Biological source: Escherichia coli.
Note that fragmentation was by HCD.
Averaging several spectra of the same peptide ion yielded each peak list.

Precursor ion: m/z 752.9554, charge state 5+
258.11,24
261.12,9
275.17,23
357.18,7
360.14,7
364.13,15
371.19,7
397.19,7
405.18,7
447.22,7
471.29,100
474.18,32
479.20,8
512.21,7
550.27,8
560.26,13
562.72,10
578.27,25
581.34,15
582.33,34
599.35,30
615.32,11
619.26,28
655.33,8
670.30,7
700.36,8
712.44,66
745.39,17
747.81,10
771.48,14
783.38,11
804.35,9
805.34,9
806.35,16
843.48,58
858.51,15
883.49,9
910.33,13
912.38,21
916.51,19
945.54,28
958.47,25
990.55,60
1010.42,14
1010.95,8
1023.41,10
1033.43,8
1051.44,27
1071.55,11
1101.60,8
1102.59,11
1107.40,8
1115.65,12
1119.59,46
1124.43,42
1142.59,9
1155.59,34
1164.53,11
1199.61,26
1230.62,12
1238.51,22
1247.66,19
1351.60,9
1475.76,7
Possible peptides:
1) YSMPVPMMNIIN[+0.9840]GGEHADNNVDIQEFMIQPVGAK - likely, 65%
2) YSMPVPMMNIINGGEHADN[+0.9840]NVDIQEFMIQPVGAK - long shot, 15%
3) YSMPVPMMNIINGGEHADNN[+0.9840]VDIQEFMIQPVGAK - long shot, 10%
These differ only in where the modification sits.
Source protein: Enolase (eno, P0A6P9) | Residues: 144-177
Interpreted peaks, taking the likeliest candidate: y5 471.29, y7 712.44, y9 990.55, y8 843.48, y10 1119.59, y6-NH3 582.33, internal-PMMN 474.18, y6 599.35, b9 1051.44, b5 578.27, internal-QE 258.11, y3 275.17, y11 1247.66, b7 806.35, b3-H2O 364.13, b5-H2O 560.26, y11-NH3 1230.62, y11-H2O++ 615.32, b10 1164.53, a5 550.27, b4 479.20, internal-PMMNII 700.36, b9-H2O 1033.43, internal-DIQ 357.18, internal-PMM 360.14, internal-IQE 371.19, internal-PVPMMN 670.30, y13 1475.76, internal-QEF 405.18